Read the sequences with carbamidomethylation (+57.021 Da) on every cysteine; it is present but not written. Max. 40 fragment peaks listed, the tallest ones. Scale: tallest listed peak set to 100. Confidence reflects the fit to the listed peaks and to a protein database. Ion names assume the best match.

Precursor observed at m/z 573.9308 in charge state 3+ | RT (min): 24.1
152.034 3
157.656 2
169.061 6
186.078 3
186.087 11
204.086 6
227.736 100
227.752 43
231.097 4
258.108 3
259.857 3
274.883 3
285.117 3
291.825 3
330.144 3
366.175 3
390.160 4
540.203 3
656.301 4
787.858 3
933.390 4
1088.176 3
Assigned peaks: b2-NH3+ = 169.061; b2+ = 186.087; y2-H2O+ = 258.108; b4+ = 330.144; y3+ = 390.160; b8-H2O+ = 656.301; y8+ = 933.390
Sequence: GQGSVSASITEGQQNEQ (90%)
Calculated mass: 1718.7707 Da
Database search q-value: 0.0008
Observed mass: 1718.771 Da

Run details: Cleavage enzyme: trypsin. The fragmentation method was HCD.